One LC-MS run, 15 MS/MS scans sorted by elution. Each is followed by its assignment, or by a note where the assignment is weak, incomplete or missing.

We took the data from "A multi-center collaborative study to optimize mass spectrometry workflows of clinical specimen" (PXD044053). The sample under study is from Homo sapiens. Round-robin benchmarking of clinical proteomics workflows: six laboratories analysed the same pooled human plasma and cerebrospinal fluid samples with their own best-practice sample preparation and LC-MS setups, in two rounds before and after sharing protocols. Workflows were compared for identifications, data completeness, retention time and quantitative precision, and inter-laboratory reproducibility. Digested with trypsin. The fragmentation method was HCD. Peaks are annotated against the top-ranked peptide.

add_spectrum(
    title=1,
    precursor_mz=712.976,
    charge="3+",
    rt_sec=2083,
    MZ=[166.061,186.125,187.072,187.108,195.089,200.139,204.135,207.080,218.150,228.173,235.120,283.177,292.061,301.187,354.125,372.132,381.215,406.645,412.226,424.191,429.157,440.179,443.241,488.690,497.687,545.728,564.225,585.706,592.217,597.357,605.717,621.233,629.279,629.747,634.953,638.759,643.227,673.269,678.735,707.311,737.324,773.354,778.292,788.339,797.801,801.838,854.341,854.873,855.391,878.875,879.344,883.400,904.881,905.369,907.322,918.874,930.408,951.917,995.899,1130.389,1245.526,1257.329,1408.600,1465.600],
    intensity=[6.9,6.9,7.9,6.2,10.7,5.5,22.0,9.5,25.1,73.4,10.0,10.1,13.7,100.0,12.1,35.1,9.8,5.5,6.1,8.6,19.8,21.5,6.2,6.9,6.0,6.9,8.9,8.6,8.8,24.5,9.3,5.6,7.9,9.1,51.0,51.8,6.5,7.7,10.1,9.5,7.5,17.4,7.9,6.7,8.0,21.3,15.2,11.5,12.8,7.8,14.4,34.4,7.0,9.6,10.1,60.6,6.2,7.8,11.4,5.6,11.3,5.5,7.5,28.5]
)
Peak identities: y3 = 301.19, b16++ = 918.87, y17+++ = 634.95, b3 = 372.13, y16++ = 883.40, y2 = 204.14, b4 = 429.16, y14++ = 773.35, b15++ = 854.34, b3-H2O = 354.13, y15++ = 854.87, b18++ = 995.90, internal HG = 195.09, y3-H2O = 283.18, b8 = 907.32, a2 = 207.08, prec-NH3+++ = 707.31, a5 = 564.23, b5 = 592.22, b14++ = 797.80, b7 = 778.29, internal GE = 187.07, y17++ = 951.92, y2-H2O = 186.13, y8++ = 443.24, y2-NH3 = 187.11, y4-H2O = 412.23, b9++ = 497.69
Top candidate: M(+31.99)AHGYGEESEEERGLEPGK
Conf.: probable

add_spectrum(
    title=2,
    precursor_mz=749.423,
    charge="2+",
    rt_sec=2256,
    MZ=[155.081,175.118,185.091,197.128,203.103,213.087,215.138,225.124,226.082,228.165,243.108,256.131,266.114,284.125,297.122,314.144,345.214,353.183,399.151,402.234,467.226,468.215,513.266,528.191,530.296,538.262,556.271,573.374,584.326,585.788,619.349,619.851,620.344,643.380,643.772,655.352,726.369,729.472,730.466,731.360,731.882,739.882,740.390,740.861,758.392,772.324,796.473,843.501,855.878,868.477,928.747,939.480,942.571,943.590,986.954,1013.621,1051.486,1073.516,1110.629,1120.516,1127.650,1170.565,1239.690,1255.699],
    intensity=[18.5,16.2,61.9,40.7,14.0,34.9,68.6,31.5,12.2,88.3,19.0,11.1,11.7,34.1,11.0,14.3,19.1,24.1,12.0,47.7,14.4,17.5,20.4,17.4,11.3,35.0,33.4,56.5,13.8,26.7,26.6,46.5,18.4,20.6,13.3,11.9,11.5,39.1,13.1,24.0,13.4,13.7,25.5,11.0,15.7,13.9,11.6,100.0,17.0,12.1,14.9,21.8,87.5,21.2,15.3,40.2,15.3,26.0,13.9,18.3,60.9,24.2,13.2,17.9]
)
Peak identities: y7 = 843.50, y8 = 942.57, a2 = 215.14, y10 = 1127.65, y4 = 573.37, y11-NH3++ = 619.85, y9 = 1013.62, y6 = 729.47, b5-H2O = 538.26, b5 = 556.27, b2-H2O = 225.12, b3-H2O = 353.18, internal QN = 243.11, y11 = 1255.70, b4-NH3 = 468.22, b4-H2O = 467.23, internal QNA = 314.14, y10-NH3 = 1110.63, b6 = 655.35
Top candidate: EIQNAVNGVK(+57.02)QIK
Conf.: favoured

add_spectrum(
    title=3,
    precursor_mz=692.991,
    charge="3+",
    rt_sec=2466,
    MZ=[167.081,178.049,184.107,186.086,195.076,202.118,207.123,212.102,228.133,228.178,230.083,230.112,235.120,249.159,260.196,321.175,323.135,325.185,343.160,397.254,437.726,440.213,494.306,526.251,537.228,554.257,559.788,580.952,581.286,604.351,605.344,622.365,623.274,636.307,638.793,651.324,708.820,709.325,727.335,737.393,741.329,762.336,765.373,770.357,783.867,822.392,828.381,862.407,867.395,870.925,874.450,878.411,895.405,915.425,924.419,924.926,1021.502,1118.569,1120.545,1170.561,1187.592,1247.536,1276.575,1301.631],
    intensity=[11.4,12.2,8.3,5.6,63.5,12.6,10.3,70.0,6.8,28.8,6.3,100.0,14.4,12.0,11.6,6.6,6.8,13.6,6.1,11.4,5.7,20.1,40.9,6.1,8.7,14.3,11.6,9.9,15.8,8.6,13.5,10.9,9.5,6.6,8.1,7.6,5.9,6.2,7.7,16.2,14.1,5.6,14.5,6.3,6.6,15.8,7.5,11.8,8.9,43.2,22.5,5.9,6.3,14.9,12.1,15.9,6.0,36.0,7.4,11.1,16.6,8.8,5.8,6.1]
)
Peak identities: b2 = 230.11, b2-H2O = 212.10, y4 = 494.31, y9 = 1118.57, y7 = 874.45, y6 = 737.39, y15++ 13C = 924.93, y15-H2O++ = 915.43, internal PH = 235.12, y5-NH3 = 605.34, a2 = 202.12, y15++ = 924.42, y2 = 260.20, y9++ = 559.79, y3 = 397.25, y5 = 622.37, internal PH-CO = 207.12, internal NL = 228.13, b3 = 343.16, y7++ = 437.73
Top candidate: TQP(+15.99)NLDNC(+57.02)PFHDQPHLK
Conf.: favoured

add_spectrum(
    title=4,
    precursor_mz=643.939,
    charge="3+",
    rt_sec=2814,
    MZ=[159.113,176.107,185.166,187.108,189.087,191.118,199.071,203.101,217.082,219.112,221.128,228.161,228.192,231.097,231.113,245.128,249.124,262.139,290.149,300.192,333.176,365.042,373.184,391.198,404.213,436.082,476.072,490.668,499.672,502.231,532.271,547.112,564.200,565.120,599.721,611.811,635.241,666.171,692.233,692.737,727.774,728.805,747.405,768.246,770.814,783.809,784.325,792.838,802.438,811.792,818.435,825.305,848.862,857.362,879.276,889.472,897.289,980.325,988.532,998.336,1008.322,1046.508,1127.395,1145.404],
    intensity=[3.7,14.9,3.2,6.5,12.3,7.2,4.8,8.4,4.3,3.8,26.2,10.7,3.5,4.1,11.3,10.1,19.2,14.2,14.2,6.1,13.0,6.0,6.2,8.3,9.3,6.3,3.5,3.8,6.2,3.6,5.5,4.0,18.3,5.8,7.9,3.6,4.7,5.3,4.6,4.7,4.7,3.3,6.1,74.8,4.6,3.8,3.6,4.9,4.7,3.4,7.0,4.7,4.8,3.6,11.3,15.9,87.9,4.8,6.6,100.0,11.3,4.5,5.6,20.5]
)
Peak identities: no ion series assigned
Top candidate: unknown

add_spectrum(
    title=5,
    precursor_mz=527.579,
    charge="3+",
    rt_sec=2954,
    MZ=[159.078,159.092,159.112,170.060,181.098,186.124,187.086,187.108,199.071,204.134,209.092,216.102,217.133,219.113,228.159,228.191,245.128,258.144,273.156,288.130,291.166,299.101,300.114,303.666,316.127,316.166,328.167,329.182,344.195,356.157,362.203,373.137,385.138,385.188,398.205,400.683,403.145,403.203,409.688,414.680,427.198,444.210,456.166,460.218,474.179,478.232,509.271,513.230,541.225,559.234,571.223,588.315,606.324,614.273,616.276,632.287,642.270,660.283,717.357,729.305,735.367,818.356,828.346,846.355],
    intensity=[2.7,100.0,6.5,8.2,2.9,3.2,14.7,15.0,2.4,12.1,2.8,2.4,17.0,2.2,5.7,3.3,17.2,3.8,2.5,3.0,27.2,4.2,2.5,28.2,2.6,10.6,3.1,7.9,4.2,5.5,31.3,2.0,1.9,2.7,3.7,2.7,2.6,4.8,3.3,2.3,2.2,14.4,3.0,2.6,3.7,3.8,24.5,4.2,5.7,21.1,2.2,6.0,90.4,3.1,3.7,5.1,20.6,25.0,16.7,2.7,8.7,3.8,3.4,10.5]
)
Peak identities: immonium W = 159.09, y6 = 606.32, y4 = 362.20, y6++ = 303.67, y3 = 291.17, b6 = 660.28, y5 = 509.27, b5 = 559.23, b6-H2O = 642.27, internal PF = 245.13, internal PF-CO = 217.13, y7-H2O = 717.36, y2-NH3 = 187.11, b4 = 444.21, y2 = 204.13, internal PFA = 316.17, b7 = 846.36, y7 = 735.37, b3 = 329.18, a1 = 159.11, y6-H2O = 588.32, b5-H2O = 541.23, a6 = 632.29, y4-H2O = 344.20, b2 = 258.14, b7-H2O = 828.35, y2-H2O = 186.12, internal AS = 159.08, internal ADDT = 403.15, internal PFASG = 460.22, internal WE = 316.13, y3-H2O = 273.16, b7-H2O++ = 414.68, internal FA = 219.11, internal AADD = 373.14
Top candidate: K(+58.01)AADDTWEPFASGK
Conf.: favoured

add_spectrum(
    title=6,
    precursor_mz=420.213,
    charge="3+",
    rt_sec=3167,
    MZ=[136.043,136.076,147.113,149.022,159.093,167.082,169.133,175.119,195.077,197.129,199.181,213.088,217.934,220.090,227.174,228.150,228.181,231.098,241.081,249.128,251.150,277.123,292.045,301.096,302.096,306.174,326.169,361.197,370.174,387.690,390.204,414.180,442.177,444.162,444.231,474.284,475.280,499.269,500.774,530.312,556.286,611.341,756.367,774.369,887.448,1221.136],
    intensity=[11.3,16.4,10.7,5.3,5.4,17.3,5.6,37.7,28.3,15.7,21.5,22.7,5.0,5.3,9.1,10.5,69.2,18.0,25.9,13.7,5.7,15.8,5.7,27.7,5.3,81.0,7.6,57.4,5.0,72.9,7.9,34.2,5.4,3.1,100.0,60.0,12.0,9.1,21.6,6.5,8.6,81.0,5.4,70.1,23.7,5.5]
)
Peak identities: y6++ = 444.23, y4++ = 306.17, y4 = 611.34, y5++ = 387.69, y5 = 774.37, y3 = 474.28, y2 = 361.20, y1 = 175.12, internal LM(+31.99)H = 414.18, internal M(+31.99)H = 301.10, b2-H2O = 241.08, y6 = 887.45, y7++ = 500.77, internal IL-CO = 199.18, a2 = 231.10, internal LM(+31.99) = 277.12, internal LM(+31.99)-CO = 249.13, internal IL = 227.17, y8-H2O++ = 556.29, internal ILM(+31.99) = 390.20, internal HL = 251.15, immonium W = 159.09
Top candidate: EEILM(+31.99)HLWR
Conf.: probable

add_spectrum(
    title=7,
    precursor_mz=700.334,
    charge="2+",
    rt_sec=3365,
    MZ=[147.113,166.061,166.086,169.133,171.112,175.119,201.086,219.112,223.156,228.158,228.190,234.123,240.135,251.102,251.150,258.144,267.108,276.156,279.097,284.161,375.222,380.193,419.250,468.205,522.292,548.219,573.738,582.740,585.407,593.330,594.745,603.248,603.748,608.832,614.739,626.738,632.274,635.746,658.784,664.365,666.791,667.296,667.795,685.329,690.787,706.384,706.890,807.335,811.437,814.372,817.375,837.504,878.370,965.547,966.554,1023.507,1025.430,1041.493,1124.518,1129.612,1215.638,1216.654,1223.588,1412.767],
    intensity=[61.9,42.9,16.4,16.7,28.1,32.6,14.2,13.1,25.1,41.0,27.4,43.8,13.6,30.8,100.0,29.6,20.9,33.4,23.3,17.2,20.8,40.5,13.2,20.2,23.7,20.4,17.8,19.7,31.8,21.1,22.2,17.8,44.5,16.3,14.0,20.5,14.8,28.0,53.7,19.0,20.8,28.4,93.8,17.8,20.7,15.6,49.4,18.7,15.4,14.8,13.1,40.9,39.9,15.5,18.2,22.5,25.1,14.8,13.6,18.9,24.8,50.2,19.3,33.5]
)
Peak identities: y1 = 147.11, b8 = 878.37, y2 = 276.16, y2-H2O = 258.14, b2 = 171.11, b9 = 1025.43, y4 = 522.29, y5 = 593.33, y3 = 375.22, y6 = 664.37, b7 = 807.34, y7 = 811.44, y9 = 1041.49, b10 = 1124.52
Top candidate: AVM(+57.02)DDFAAFVEK
Conf.: uncertain
Runners-up: (+57.02)-AVMDDFAAFVEK (outside chance)
The peaks do not settle the modification site.

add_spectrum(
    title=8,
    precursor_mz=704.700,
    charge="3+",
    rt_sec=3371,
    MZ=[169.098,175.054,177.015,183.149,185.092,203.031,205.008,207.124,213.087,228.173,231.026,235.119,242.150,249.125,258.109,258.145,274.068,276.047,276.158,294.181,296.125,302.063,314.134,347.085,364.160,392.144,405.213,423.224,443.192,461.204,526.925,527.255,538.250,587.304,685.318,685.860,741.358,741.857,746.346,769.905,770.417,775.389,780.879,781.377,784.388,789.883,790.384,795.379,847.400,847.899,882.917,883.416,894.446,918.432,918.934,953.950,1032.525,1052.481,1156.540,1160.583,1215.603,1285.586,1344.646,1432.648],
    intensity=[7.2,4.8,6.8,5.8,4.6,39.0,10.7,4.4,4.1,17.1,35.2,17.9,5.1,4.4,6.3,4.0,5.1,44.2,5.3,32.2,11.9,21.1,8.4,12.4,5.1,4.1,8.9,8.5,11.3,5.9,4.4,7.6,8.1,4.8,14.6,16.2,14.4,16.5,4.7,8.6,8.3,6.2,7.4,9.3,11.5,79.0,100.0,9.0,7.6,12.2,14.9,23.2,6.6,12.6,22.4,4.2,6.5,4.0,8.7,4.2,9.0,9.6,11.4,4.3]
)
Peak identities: y12++ = 685.86, b3-H2O = 296.13, b4-H2O = 443.19, y14++ = 769.91, b3 = 314.13, y9 = 1032.53, y7 = 775.39, b4 = 461.20, y2 = 276.16, y5 = 587.30, a2 = 185.09, y10 = 1160.58, b2 = 213.09, y2-H2O = 258.15
Top candidate: DPTFIPAPIQAK(+58.01)TSPVDEK
Conf.: uncertain

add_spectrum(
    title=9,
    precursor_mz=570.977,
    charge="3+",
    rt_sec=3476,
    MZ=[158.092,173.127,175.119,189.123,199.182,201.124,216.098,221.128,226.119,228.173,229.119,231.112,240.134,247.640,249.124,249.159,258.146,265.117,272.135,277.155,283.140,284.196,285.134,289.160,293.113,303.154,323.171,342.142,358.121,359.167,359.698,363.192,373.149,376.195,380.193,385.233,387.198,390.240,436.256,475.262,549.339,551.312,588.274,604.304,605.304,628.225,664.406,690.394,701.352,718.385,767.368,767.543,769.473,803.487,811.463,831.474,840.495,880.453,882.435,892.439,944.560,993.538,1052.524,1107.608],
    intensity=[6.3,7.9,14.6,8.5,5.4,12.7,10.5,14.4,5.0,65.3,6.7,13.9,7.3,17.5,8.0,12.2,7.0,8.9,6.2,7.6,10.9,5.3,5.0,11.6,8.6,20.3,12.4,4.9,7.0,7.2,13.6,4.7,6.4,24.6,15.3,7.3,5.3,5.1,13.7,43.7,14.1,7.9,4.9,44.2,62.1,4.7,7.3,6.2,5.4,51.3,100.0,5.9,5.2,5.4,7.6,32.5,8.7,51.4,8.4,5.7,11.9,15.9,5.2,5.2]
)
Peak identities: y6 = 767.37, b6 = 605.30, y7 = 880.45, b7 = 718.39, y5 = 604.30, y4 = 475.26, b8 = 831.47, y3 = 376.20, y8 = 993.54, b4 = 380.19, y1 = 175.12, internal PPQLL = 549.34, internal PPQL = 436.26, internal EV-CO = 201.12, internal QPP = 323.17, internal IY-CO = 249.16, b9 = 944.56, y2 = 289.16, b3 = 283.14, internal YE-CO = 265.12, internal YE = 293.11, internal IY = 277.16, y3-NH3 = 359.17, internal EV = 229.12, y1-NH3 = 158.09, y2-NH3 = 272.14, a7 = 690.39, internal LIY = 390.24, internal QP = 226.12, b6-NH3 = 588.27
Top candidate: PGQPPQLLIYEVSNR
Conf.: secure

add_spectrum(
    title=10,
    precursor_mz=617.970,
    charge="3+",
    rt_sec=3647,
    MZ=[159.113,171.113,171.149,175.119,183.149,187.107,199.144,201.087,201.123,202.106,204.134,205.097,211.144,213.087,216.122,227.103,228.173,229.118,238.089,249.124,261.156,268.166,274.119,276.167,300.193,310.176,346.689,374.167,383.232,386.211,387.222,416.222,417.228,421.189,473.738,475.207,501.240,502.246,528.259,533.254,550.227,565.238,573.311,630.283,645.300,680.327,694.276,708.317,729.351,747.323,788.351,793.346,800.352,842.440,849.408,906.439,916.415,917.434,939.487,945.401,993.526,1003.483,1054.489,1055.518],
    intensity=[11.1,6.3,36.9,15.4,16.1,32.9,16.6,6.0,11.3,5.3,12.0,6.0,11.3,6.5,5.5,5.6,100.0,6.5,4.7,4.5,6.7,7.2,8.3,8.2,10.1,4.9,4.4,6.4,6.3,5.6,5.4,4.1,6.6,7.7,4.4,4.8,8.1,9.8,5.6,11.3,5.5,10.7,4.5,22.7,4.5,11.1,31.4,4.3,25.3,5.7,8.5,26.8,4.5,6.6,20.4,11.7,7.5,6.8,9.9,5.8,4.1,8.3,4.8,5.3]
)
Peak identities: y5 = 694.28, y6 = 793.35, y6-CH4SO = 729.35, y5-CH4SO = 630.28, b6 = 849.41, y1 = 175.12, y7 = 906.44, y4 = 565.24, b2 = 300.19, y8-CH4SO = 939.49, y8++ = 502.25, y4-H2O++ = 274.12, y8 = 1003.48, y4-CH4SO = 501.24, internal SWF = 421.19, y7-CH4SO = 842.44, internal FEP = 374.17, y3-CH4SO = 386.21, internal SWFE = 550.23, b3 = 387.22, b4 = 573.31, b7++ = 473.74
Top candidate: LK(+58.01)SWFEPLVEDM(+15.99)QR
Conf.: favoured

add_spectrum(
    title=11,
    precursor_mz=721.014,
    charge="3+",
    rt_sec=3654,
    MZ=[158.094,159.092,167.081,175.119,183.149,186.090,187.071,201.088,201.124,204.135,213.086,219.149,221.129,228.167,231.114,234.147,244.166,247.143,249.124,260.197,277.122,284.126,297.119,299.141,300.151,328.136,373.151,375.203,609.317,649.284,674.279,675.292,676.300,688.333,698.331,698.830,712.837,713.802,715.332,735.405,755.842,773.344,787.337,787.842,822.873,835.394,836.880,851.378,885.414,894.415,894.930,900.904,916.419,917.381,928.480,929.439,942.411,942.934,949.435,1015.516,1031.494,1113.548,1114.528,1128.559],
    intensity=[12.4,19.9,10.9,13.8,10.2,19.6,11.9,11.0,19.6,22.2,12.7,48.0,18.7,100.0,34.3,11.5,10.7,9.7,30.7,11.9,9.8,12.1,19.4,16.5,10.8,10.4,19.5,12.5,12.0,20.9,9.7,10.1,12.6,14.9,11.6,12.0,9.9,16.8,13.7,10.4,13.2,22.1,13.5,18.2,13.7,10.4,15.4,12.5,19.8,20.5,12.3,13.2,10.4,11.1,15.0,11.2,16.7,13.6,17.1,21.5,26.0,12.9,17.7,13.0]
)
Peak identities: a2 = 219.15, y16++ = 1031.49, b10++ = 649.28, y14-NH3++ = 885.41, b12++ 13C = 787.84, y15-NH3++ = 949.44, b11++ = 713.80, b15-H2O++ = 942.41, b13++ = 836.88, prec-NH3+++ = 715.33, b12++ = 787.34, y12++ = 755.84, b14++ = 900.90, b3 = 375.20, y11++ 13C = 698.83, y2 = 260.20, y11++ = 698.33, b2 = 247.14
Top candidate: VFQYIDLHQDEFVQTLK, carrying a calcium ion in place of two protons (+37.947 Da) at an undetermined site
Conf.: probable

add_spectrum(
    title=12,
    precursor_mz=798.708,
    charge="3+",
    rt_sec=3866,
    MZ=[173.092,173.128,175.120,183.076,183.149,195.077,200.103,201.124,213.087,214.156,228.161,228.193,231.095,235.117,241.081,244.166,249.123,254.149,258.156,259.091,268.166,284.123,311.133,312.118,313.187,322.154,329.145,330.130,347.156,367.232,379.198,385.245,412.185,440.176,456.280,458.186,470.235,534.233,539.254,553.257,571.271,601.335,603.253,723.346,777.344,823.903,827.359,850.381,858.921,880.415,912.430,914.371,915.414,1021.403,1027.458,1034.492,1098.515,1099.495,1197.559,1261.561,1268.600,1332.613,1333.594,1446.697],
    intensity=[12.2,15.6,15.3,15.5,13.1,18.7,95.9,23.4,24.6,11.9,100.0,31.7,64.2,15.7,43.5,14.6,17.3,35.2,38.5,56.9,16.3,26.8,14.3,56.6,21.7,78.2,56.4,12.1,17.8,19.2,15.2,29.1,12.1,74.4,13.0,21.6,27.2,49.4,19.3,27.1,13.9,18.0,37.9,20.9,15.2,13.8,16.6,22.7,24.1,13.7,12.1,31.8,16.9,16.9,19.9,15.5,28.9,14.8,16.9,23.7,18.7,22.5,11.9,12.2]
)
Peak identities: y2 = 322.15, b4-H2O = 440.18, a2 = 231.10, b2 = 259.09, b3-H2O = 312.12, internal EAQ = 329.15, y4 = 534.23, b2-H2O = 241.08, y2-CH4SO = 258.16, y10++ = 603.25, internal LATV = 385.25, y4-CH4SO = 470.24, b5-H2O = 553.26, internal AQL = 313.19, b4 = 458.19, prec++ = 1197.56, y1 = 175.12, internal EAQ-H2O = 311.13, b5 = 571.27, b3 = 330.13, y16++ = 912.43
Top candidate: EEAQLATVLAYALSSH(+15.99)C(+57.02)PDM(+15.99)R
Conf.: outside chance

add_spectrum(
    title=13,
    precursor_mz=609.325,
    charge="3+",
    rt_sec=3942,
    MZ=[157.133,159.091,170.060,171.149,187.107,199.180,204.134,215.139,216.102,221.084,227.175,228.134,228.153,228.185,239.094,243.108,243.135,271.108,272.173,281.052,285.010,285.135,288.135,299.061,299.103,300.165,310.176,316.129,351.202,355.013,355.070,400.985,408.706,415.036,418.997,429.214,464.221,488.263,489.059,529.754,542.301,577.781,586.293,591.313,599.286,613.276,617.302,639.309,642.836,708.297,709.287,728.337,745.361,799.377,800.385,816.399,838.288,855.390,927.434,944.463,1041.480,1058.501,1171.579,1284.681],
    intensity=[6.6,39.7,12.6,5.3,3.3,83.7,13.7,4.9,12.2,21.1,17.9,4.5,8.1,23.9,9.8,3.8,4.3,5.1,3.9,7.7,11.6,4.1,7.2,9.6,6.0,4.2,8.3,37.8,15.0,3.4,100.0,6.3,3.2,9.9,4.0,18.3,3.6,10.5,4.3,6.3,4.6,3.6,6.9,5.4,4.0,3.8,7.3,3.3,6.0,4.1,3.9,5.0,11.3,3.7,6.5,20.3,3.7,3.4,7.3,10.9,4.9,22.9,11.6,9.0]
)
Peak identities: a2 = 199.18, immonium W = 159.09, internal WE = 316.13, y9 = 1058.50, y7 = 816.40, internal IWE = 429.21, b2 = 227.18, y3 = 351.20, y2 = 204.13, y10 = 1171.58, y6 = 745.36, y8 = 944.46, y4 = 488.26, y11 = 1284.68, y8-NH3 = 927.43, y5 = 617.30, internal WE-CO = 288.14, y10++ = 586.29, y13++ = 800.39, y9++ = 529.75, y11++ = 642.84, y6-NH3 = 728.34, y9-NH3 = 1041.48, internal EL-CO = 215.14, b4 = 542.30, internal LN = 228.13, internal EL = 243.14, internal HF = 285.14, y5-H2O = 599.29, internal NQ = 243.11, y7-NH3 = 799.38, y10-NH3++ = 577.78, y8-NH3++ = 464.22, y2-NH3 = 187.11, y7++ = 408.71
Top candidate: LIWELLNQAQEHFGK
Conf.: secure

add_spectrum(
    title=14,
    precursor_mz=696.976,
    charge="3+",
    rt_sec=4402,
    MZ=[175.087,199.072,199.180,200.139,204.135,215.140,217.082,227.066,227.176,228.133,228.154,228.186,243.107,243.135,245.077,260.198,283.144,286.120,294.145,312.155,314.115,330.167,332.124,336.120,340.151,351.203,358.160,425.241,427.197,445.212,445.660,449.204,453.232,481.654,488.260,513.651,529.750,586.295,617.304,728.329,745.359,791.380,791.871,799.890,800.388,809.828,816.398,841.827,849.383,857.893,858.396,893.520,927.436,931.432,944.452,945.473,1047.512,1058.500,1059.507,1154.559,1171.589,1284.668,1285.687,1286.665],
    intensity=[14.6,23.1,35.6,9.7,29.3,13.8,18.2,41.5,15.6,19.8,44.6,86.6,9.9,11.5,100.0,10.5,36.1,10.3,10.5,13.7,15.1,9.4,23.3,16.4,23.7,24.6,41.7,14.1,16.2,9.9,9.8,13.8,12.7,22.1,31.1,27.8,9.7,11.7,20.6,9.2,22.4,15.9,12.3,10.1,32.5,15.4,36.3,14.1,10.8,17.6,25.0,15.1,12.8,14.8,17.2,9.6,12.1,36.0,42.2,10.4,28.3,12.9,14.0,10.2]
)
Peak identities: no ion series assigned
Top candidate: no peptide assigned

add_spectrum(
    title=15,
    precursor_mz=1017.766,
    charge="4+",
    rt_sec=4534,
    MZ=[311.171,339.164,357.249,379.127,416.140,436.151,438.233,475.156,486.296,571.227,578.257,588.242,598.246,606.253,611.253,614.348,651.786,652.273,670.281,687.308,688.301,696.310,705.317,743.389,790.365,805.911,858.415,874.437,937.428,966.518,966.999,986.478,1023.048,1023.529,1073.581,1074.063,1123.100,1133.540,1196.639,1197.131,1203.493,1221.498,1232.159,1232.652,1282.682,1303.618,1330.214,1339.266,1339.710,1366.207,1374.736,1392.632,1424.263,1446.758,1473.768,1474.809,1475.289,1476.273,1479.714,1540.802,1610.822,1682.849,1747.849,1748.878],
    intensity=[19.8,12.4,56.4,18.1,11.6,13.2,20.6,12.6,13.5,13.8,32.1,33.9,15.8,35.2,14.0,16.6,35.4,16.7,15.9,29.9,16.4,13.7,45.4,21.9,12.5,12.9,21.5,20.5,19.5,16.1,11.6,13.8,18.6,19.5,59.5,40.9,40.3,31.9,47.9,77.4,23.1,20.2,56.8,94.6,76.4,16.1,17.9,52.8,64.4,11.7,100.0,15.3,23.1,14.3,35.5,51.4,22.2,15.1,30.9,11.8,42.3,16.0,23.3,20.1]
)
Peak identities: y26++ = 1374.74, y23++ 13C = 1232.65, y22++ 13C = 1197.13, y24++ = 1282.68, y20++ = 1073.58, y23++ = 1232.16, y3 = 357.25, y28++ = 1474.81, y22++ = 1196.64, b7 = 705.32, y15 = 1610.82, y21++ = 1123.10, y14 = 1473.77, b6 = 606.25, b6-H2O = 588.24, a6 = 578.26, y10 = 1133.54, b7-H2O = 687.31, y16 = 1747.85, y27++ = 1424.26, b12-H2O = 1203.49, y7 = 743.39, y8 = 858.42, y16++ = 874.44, b12 = 1221.50, y19++ = 1023.05, b3 = 379.13, y25-H2O++ = 1330.21, y6 = 614.35, b7-NH3 = 688.30, y18++ = 966.52, y9 = 986.48, y4 = 486.30, b4 = 436.15, y15++ = 805.91, b5-H2O = 475.16, y26-NH3++ = 1366.21, internal GNDE = 416.14
Top candidate: SM(+31.99)QGGLVGNDETVALTAFVTIALHHGLAVFQDEGAEPLK
Conf.: probable